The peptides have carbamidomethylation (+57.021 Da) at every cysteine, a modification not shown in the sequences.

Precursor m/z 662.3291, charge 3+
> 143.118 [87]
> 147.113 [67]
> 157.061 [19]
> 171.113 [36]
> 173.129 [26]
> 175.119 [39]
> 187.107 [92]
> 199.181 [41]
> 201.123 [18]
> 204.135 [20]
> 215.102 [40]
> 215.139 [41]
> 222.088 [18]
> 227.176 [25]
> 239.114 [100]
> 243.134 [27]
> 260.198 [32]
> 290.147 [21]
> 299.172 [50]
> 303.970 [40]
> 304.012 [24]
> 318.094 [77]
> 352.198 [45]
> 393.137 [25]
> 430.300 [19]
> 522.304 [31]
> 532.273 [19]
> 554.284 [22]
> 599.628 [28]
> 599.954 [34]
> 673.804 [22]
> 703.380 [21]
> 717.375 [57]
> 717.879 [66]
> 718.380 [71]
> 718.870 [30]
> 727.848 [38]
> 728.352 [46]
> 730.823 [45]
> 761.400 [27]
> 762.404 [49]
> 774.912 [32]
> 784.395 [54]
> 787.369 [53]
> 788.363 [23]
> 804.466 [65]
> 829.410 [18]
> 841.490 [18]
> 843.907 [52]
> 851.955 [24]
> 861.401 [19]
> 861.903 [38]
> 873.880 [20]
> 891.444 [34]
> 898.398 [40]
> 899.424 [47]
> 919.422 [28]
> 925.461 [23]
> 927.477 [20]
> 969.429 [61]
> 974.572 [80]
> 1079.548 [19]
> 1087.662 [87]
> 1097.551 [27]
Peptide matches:
- GIQLLNDYVAHNDIEDR (almost certain, 99%)
Mods: none
Formula: C85H133N25O30
Theoretical neutral mass: 1983.9650 Da
Explained intensity: 23%
Cleavages seen: 10 of 16
Source protein: Inter-alpha-trypsin inhibitor heavy chain H5 (ITIH5, A2VE29)
Residues: 380-396
Observed mass: 1983.965 Da
Identified fragments: 143.118 [a2]; 171.113 [b2]; 175.119 [y1]; 290.147 [y2]; 299.172 [b3]; 532.273 [y4]; 673.804 [y11++]; 730.823 [y12++]; 787.369 [y13++]; 843.907 [y14++]; 898.398 [y7]; 899.424 [y15-NH3++]; 969.429 [y8]

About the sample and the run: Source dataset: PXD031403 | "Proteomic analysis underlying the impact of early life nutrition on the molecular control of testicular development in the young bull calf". The sample was taken from Bos taurus. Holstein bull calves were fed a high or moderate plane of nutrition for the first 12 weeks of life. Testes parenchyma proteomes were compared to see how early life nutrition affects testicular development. Sample details: material: testes parenchyma. Proteolysis was carried out with trypsin. Data were collected with HCD fragmentation on Q Exactive.